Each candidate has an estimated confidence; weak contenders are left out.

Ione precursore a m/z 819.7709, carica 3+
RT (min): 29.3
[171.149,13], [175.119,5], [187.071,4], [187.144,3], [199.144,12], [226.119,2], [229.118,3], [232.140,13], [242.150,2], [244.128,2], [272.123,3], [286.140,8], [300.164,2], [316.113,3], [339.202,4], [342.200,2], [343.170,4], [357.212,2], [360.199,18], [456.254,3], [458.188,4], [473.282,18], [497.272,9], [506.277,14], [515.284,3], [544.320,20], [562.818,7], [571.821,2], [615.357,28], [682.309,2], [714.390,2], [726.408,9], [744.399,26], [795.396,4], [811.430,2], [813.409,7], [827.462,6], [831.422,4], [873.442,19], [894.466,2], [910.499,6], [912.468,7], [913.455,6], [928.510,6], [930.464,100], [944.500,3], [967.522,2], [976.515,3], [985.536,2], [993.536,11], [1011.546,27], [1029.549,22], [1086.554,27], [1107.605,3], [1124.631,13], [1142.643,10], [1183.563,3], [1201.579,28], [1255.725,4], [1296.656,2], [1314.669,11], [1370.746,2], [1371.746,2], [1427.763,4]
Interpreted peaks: 171.15 is a2, 175.12 is y1, 187.07 is internal-GE, 199.14 is b2, 229.12 is internal-ID, 232.14 is y2, 242.15 is internal-IQ, 272.12 is internal-DGV, 286.14 is internal-IDG, 316.11 is internal-GEE, 342.20 is internal-IID, 343.17 is y3-NH3, 360.20 is y3, 456.25 is y4-NH3, 473.28 is y4, 544.32 is y5, 615.36 is y6, 744.40 is y7, 873.44 is y8, 912.47 is b8-NH3, 930.46 is y9, 1086.55 is y11, 1183.56 is y12-H2O, 1201.58 is y12, 1296.66 is y13-H2O, 1314.67 is y13, 1371.75 is b12
Peptide: VVINK(cm)DTTTIIDGVGEEAAIQGR
Reliability: speculative
Neutral mass: 2456.291 Da

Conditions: The protease used was trypsin. The peptide ions were fragmented by HCD; the mass spectrometer was Q Exactive.